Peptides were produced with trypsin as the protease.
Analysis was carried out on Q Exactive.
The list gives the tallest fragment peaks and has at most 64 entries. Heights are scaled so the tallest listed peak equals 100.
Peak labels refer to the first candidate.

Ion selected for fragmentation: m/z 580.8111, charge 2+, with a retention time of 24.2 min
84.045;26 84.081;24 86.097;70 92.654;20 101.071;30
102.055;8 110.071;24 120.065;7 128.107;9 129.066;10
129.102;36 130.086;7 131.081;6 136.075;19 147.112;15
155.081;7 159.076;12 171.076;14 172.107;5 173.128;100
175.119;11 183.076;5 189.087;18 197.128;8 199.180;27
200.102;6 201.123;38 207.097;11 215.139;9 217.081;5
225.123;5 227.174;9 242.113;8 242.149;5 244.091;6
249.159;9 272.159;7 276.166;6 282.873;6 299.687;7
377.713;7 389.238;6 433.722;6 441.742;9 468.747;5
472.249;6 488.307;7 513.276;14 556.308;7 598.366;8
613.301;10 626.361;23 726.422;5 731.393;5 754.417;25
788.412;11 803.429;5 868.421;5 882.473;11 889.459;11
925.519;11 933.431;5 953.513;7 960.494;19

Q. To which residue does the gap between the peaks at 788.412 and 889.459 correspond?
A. A difference of 101.047 is observed; it matches threonine (T), residue mass 101.048.

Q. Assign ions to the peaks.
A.
y1: 147.112
y3: 389.238
y4: 488.307
y7: 731.393
y8: 788.412
y9: 889.459
y10: 960.494
b2: 201.123
b3: 272.159
y1-18: 129.102
y1-17: 130.086
a2: 173.128
internal-GGE: 244.091
imm(E-18): 84.045
imm(K-17): 84.081
imm(L/I): 86.097
imm(E): 102.055

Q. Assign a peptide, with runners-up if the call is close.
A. TVATGGGEVIEK
Confidence: 99%

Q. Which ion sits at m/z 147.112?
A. m/z 147.112 is assigned as y1, that is, the last residue (K), charge 1+.

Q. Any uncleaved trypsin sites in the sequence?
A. There are none.

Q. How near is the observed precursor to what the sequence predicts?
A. Error -0.7 ppm vs. calculated m/z 580.8115.

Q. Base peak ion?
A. m/z 173.128 is assigned as a2, that is, the first 2 residues (TV), charge 1+, minus CO.